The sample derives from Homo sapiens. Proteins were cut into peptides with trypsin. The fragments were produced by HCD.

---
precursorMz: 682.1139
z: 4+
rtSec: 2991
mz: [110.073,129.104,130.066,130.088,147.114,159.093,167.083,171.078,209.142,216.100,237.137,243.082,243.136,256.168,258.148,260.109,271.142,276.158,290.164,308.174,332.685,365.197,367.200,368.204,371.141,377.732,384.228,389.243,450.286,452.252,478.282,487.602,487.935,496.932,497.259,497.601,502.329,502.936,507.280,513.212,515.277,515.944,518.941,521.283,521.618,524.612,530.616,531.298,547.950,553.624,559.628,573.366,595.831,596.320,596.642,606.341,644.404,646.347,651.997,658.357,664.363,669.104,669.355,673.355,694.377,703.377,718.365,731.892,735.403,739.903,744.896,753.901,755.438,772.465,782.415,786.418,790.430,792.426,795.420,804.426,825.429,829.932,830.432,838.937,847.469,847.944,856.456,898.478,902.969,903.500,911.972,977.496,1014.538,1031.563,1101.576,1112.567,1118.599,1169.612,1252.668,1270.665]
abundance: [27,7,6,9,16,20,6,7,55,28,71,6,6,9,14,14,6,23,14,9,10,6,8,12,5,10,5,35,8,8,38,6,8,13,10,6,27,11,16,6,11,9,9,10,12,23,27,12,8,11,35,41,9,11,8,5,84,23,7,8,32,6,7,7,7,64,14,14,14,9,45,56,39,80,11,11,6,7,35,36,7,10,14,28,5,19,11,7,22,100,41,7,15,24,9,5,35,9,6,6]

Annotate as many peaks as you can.
110.073 -> immonium H; 129.104 -> y1-18; 130.088 -> y1-17; 147.114 -> y1; 159.093 -> immonium W; 209.142 -> a2; 216.100 -> internal-TN; 237.137 -> b2; 243.136 -> internal-LE; 256.168 -> internal-AAL; 258.148 -> y2-18; 260.109 -> internal-QM; 271.142 -> internal-QAA; 276.158 -> y2; 290.164 -> b3-18; 308.174 -> b3; 332.685 -> b6^2; 365.197 -> b4; 368.204 -> b7^2; 377.732 -> y7-18^2; 384.228 -> internal-QAAL; 389.243 -> y3; 450.286 -> a5; 452.252 -> y8^2; 478.282 -> b5; 502.329 -> y4; 502.936 -> b14^3; 507.280 -> y9-18^2; 573.366 -> y5; 595.831 -> b11^2; 644.404 -> y6; 651.997 -> b18^3; 664.363 -> b6; 694.377 -> b13-18^2; 703.377 -> b13^2; 718.365 -> b20^3; 735.403 -> b7; 744.896 -> b14-18^2; 753.901 -> b14^2; 755.438 -> y7-17; 772.465 -> y7; 792.426 -> b8; 795.420 -> b15-18^2; 804.426 -> b15^2; 838.937 -> b16-18^2; 847.944 -> b16^2; 902.969 -> b17-18^2; 903.500 -> y8; 911.972 -> b17^2; 977.496 -> b18^2; 1014.538 -> y9-17; 1031.563 -> y9; 1101.576 -> y10-17; 1112.567 -> b21^2; 1118.599 -> y10

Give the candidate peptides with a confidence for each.
HVAGLWAGLRETNTTSQMQAALLEK
Conf.: 0.99